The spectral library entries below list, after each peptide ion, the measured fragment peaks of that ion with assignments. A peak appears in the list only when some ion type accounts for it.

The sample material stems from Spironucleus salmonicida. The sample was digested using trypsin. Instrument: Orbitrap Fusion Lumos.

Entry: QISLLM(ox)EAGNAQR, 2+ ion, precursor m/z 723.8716
214.154 759 a2
242.148 315 b2
303.175 102 y2
311.169 130 b3-H2O
374.212 133 y3
424.254 160 b4-H2O
425.236 138 b4-NH3
503.241 120 y9^2
538.323 102 b5-NH3
545.279 561 y5
616.312 480 y6
714.864 579 prec-H2O^2
715.365 676 prec-H2O^2 isotope
745.354 999 y7
828.389 644 y8-CH4SO
892.389 714 y8
941.476 622 b9-H2O
1005.471 481 y9
1141.591 880 y11-CH4SO
1205.592 714 y11
Estimated confidence: 0.99

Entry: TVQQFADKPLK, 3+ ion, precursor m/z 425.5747
120.081 306 Imm-F
129.102 297 y1-H2O
130.086 68 y1-NH3
147.112 216 y1
173.128 966 a2
201.123 158 b2
228.134 63 internal VQ
357.248 419 y3
409.741 62 y7^2
462.230 999 internal FADK
464.764 103 y8-H2O^2
485.343 199 y4
528.794 383 y9-H2O^2
529.290 451 y9-NH3^2
600.369 129 y5
671.408 191 y6
818.472 246 y7
Estimated confidence: 0.99

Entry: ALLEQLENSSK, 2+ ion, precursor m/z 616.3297
129.102 42 y1-H2O
157.133 511 a2
185.128 475 b2
215.138 139 internal LE-CO
243.133 249 internal LE
258.107 49 internal EQ
298.211 201 b3
321.174 160 y3
353.180 60 internal LEQ-H2O
371.191 63 internal LEQ
435.217 269 y4
546.250 71 y5-H2O
564.259 325 y5
677.344 542 y6
787.393 88 y7-H2O
788.378 285 y7-NH3
805.403 473 y7
916.432 242 y8-H2O
934.443 999 y8
1047.525 696 y9
Estimated confidence: 0.99

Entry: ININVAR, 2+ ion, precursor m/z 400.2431
175.118 173 y1
200.139 103 a2
211.107 131 b2-NH3
228.133 294 b2
229.128 29 y2-NH3
246.155 82 y2
345.223 136 y3
442.239 108 y4-NH3
459.265 430 y4
572.349 891 y5
669.364 253 y6-NH3
686.391 999 y6
Estimated confidence: 0.99

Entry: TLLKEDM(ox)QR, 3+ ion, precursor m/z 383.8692
175.119 93 y1
187.144 776 a2
379.693 115 y6-CH4SO^2
386.213 212 y3-CH4SO
411.691 421 y6^2
450.212 124 y3
468.233 318 y7^2
501.241 122 y4-CH4SO
565.240 214 y4
630.282 826 y5-CH4SO
677.260 70 y5-NH3
694.282 999 y5
758.379 248 y6-CH4SO
822.375 93 y6
Estimated confidence: 0.99